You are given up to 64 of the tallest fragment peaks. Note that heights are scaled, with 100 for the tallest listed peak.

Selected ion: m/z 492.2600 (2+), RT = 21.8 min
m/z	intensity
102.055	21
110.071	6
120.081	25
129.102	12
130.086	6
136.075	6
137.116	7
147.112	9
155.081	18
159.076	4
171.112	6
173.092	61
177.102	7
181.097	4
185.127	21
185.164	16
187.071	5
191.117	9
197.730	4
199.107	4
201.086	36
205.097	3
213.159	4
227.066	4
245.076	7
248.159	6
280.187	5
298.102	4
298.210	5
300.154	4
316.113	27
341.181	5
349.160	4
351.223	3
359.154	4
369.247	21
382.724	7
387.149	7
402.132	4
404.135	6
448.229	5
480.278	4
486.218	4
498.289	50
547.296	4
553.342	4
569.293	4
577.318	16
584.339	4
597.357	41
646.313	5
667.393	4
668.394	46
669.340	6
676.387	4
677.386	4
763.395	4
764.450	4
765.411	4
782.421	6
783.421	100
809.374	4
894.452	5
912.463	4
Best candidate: Q(deam)ADAVHLTK - moderate; AQ(deam)DAVHLTK - very weak
Precursor neutral mass: 982.505 Da
Peak annotations for the first candidate:
a2 173.092
b2 201.086
b3 316.113
a1 102.055
y1-H2O 129.102
y1 147.112
b4 387.149
H immonium 110.071
y1-NH3 130.086
y2 248.159
a4 359.154
b3-H2O 298.102
b5 486.218

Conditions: The sample originates from Homo sapiens. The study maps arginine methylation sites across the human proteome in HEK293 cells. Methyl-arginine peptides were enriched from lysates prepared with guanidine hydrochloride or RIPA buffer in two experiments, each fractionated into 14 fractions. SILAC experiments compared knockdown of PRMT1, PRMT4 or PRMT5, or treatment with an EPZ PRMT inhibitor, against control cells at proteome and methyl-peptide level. Recorded for this sample: strain: HEK293; material: cells; extract: total proteome; method: SILAC labelling; fraction: 14. Fragmentation = HCD.